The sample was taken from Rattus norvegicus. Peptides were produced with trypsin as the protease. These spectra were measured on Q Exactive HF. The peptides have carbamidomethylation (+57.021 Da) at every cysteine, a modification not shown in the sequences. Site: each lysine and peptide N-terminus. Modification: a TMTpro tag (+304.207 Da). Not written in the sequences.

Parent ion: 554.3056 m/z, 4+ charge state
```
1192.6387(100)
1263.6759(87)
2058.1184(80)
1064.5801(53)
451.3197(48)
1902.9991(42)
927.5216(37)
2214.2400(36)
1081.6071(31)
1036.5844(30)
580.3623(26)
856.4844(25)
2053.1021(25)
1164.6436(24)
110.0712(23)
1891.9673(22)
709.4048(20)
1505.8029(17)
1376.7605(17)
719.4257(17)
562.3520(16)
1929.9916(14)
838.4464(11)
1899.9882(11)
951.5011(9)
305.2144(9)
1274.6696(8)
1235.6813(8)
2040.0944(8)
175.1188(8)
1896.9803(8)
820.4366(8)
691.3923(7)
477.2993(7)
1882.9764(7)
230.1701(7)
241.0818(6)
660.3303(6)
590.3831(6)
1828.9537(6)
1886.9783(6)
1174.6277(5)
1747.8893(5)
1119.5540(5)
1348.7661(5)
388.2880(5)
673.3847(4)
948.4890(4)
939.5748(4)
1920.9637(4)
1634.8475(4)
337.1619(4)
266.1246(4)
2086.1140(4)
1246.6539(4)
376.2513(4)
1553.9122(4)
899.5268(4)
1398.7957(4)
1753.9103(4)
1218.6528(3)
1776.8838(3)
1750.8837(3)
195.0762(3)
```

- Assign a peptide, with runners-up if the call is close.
  ATLEHAHQALEEEK
Certainty: high, 99%

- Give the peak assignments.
  imm. H at 110.0712 | internal HQ at 266.1246 | cleaved tag at 305.2144 | internal AHQ at 337.1619 | b1+ at 376.2513 | y1+ at 451.3197 | b2+ at 477.2993 | y2-H2O+ at 562.3520 | y2+ at 580.3623 | b3+ at 590.3831 | y3-H2O+ at 691.3923 | y3+ at 709.4048 | b4+ at 719.4257 | y4-H2O+ at 820.4366 | y4+ at 838.4464 | b5+ at 856.4844 | a6+ at 899.5268 | b6+ at 927.5216 | a7+ at 1036.5844 | b7+ at 1064.5801 | a8+ at 1164.6436 | b8-H2O+ at 1174.6277 | b8+ at 1192.6387 | a9+ at 1235.6813 | b9-NH3+ at 1246.6539 | b9+ at 1263.6759 | a10+ at 1348.7661 | b10+ at 1376.7605 | b11+ at 1505.8029 | b12+ at 1634.8475

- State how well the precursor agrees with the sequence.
  Theory gives m/z 554.3057; the error is then -0.2 ppm.

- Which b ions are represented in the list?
  b1, b2, b3, b4, b5, b6, b7, b8, b9, b10, b11 and b12.

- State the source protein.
  Guanylate cyclase soluble subunit alpha-1 (Gucy1a1, P19686), residues 433 to 446; number of other genes with the same peptide: 1.

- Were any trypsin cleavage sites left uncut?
  None.